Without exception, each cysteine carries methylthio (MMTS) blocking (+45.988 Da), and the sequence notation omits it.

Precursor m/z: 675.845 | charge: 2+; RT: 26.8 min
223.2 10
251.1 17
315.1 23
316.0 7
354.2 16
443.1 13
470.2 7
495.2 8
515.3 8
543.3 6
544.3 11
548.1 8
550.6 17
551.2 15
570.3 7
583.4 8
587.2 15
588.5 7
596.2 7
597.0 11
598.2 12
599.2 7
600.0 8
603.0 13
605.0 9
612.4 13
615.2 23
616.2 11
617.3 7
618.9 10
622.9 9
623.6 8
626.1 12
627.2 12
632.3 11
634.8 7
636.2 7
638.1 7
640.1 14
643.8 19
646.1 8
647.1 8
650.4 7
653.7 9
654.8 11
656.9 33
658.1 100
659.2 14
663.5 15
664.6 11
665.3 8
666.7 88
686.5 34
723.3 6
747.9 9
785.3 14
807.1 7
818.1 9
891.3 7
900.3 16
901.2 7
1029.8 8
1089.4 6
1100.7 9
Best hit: SYAEDVAATKPAK (high, 99%)
Modified residues: none | Calculated mass: 1349.6827 Da | Intensity explained: 40% | Bond coverage: 10 of 12 | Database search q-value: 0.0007 | Protein: HMG (hmg-11, G5EEL9) | Protein positions: 101-113 | Protein's organism: Caenorhabditis elegans | Precursor neutral mass: 1349.675 Da | Order taken from the database: P11-K13
Assigned peaks: 223.2 = a2, 251.1 = b2, 315.1 = y3, 443.1 = y4, 515.3 = y10^2, 544.3 = y5, 548.1 = b5-H2O, 550.6 = y11^2, 598.2 = y6-NH3, 615.2 = y6, 616.2 = y6+i, 632.3 = y12^2, 665.3 = b6, 666.7 = p-H2O^2, 686.5 = y7, 785.3 = y8, 807.1 = b8, 891.3 = b9-NH3, 900.3 = y9, 901.2 = y9+i, 1100.7 = y11

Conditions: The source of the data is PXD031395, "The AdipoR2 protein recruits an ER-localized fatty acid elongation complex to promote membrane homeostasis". The study covers Caenorhabditis elegans and Homo sapiens. Sample conditions: material: whole worms; extract: anti-HA immunoprecipitate; method: Orbitrap Fusion, CID ion trap. The protease here was trypsin. Acquired with CID fragmentation. Fragment tolerance: 0.5 m/z.